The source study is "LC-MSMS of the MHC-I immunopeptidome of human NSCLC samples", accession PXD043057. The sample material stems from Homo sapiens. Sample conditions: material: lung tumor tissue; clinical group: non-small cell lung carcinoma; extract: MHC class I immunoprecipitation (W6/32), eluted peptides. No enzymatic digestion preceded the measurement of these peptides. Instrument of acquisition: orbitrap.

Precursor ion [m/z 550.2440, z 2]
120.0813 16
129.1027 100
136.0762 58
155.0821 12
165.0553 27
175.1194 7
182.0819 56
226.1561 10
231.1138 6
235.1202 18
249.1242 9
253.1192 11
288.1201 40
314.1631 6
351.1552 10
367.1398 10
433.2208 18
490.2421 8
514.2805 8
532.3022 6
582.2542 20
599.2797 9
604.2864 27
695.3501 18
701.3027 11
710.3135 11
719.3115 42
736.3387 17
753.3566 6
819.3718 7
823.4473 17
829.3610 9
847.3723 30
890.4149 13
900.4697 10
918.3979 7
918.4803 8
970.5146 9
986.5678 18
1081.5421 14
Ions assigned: y1 +Y 182.0819 | y2 +A 253.1192 | b2 +HP 235.1202 | b4 +PT 433.2208 | b5 +G 490.2421 | b6 +N 604.2864 | b7 +D 719.3115 | b8 +Q 847.3723 | b3-H2O 314.1631 | b7-H2O 701.3027 | b7-H2O++ 351.1552 | b8-H2O 829.3610 | a8 819.3718 | internal PPTGND 582.2542 | Y immonium 136.0762
Proposed sequence: HPPTGNDQAY
ID confidence: 99%
Elemental formula: C47H66N14O17 | Precursor error: +0.4 ppm | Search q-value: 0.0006 | Observed mass: 1098.473 Da | Order taken from the database: H1-P2, P3-T4